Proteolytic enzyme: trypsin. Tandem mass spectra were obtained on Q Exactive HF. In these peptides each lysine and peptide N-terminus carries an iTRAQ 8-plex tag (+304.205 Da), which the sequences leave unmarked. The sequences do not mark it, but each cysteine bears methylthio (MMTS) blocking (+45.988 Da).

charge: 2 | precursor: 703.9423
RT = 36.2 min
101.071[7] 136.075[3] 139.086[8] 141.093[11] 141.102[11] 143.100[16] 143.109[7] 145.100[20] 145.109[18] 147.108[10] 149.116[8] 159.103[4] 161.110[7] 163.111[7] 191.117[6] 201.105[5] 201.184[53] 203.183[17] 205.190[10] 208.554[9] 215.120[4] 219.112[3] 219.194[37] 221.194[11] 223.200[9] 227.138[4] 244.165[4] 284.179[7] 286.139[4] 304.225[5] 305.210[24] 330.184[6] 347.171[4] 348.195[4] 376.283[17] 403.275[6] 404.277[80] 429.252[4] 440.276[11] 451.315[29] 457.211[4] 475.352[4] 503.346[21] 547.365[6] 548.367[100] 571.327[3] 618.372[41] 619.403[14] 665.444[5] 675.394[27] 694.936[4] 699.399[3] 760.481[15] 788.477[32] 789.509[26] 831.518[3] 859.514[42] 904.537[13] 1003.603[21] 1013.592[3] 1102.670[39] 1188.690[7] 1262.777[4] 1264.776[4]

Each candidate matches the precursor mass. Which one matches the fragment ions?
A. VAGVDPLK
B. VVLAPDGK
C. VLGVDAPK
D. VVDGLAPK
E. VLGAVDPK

Answer: D

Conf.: 99%
Marked peaks: 286.139 int DGL, 305.210 tag ion, 376.283 a1, 404.277 b1, 451.315 y1, 475.352 a2, 503.346 b2, 548.367 y2, 618.372 b3, 619.403 y3, 675.394 b4, 694.936 precursor-H2O++, 760.481 a5, 788.477 b5, 789.509 y5, 831.518 a6, 859.514 b6, 904.537 y6, 1003.603 y7